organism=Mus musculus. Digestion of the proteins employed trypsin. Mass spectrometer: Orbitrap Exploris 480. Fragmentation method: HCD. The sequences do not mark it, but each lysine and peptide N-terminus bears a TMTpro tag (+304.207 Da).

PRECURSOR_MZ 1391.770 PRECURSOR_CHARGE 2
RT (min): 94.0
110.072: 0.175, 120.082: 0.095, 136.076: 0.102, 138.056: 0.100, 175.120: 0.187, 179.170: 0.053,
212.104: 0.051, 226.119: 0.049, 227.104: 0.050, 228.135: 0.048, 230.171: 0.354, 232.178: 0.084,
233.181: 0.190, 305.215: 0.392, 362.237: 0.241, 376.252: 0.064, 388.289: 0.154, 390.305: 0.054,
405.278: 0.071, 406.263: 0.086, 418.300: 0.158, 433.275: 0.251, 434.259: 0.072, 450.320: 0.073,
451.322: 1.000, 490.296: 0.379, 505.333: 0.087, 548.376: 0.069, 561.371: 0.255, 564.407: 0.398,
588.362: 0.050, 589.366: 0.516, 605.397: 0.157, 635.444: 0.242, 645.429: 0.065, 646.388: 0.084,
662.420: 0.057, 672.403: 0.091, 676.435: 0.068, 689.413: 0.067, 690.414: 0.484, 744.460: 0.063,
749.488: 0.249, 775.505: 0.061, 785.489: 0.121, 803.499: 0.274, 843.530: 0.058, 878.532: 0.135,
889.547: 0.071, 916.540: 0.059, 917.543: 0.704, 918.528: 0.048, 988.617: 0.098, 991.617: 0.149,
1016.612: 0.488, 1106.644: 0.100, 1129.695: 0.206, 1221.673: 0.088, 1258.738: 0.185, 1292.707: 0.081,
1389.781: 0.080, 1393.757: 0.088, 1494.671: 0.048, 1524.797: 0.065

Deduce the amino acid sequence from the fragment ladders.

The uncharged mass of the precursor at m/z 1391.770 (2+) is 2781.525 Da.

Stepping through the y ions from the C-terminus, beginning from water plus a proton (19.018):
y1 451.322: +432.304 = K(+304.21)
y2 564.407: +113.085 = L/I
y3 635.444: +71.037 = A
y4 749.488: +114.044 = N
y5 878.532: +129.044 = E
y6 991.617: +113.085 = L/I
y7 1106.644: +115.027 = D
y8 1221.673: +115.029 = D
y9 1292.707: +71.034 = A
y10 1393.757: +101.050 = T
y11 1524.797: +131.040 = M
MH+ exceeds the last y ion by 1257.74, corresponding to a stretch of undetermined residues

From a start of one proton (1.007), the b ions read from the N-terminal end:
b1 362.237: +361.230 = G with the terminal +304.21
b2 433.275: +71.038 = A
b3 490.296: +57.021 = G
b4 589.366: +99.070 = V
b5 690.414: +101.048 = T
b6 803.499: +113.085 = L/I
b7 917.543: +114.044 = N
b8 1016.612: +99.069 = V
b9 1129.695: +113.083 = L/I
b10 1258.738: +129.043 = E
b11 1389.781: +131.043 = M

The matched peptide reads GAGVTLNVLEMTADDLENALK and has a calculated mass of 2781.508 Da. The ladders do not distinguish L from I.

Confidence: 0.99
Ion assignments: 451.322 (y1+), 564.407 (y2+), 635.444 (y3+), 749.488 (y4+), 878.532 (y5+), 991.617 (y6+), 1106.644 (y7+), 1221.673 (y8+), 1292.707 (y9+), 1393.757 (y10+), 1524.797 (y11+), 362.237 (b1+), 433.275 (b2+), 490.296 (b3+), 589.366 (b4+), 690.414 (b5+), 803.499 (b6+), 917.543 (b7+), 1016.612 (b8+), 1129.695 (b9+), 1258.738 (b10+), 1389.781 (b11+), 672.403 (b5-H2O+), 785.489 (b6-H2O+), 405.278 (a2+), 561.371 (a4+), 662.420 (a5+), 775.505 (a6+), 889.547 (a7+), 988.617 (a8+), 228.135 (int LN), 305.215 (whole tag)